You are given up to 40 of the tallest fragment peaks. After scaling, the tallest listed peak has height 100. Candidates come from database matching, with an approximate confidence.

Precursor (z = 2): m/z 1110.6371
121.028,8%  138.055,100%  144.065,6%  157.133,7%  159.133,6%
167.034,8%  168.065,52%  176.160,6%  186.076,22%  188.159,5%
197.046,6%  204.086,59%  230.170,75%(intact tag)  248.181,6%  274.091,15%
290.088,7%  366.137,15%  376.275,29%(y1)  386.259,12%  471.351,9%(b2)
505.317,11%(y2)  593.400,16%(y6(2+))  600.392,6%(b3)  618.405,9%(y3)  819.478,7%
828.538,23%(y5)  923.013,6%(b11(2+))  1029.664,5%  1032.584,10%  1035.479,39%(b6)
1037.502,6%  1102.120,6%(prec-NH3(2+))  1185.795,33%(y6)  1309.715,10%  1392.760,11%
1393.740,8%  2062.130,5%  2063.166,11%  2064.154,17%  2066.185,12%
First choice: LK(+229.16)EC(+57.02)C(+57.02)DK(+229.16)PLLEK(+229.16), probability 99%
Mods: a TMT 6/10/11-plex tag on K2, carbamidomethylation on C4, carbamidomethylation on C5, a TMT 6/10/11-plex tag on K7 and a TMT 6/10/11-plex tag on K12
Formula: C89[13C]12H173N20[15N]3O27S2
Monoisotopic mass: 2219.2626 Da
Bonds covered: 7 of 11
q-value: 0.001
Source protein: Albumin (ALB, P02769)
Organism: Bos taurus
Neutral mass: 2219.260 Da

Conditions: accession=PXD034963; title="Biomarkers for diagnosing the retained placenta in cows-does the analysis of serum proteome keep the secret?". The sample is from Bos taurus. Conditions of this sample: material: serum; time: 12-24 h after calving; mixed groups: retained placenta and physiologic puerperium samples plus pooled internal standard. Digestion protease: trypsin. Source instrument: Q Exactive.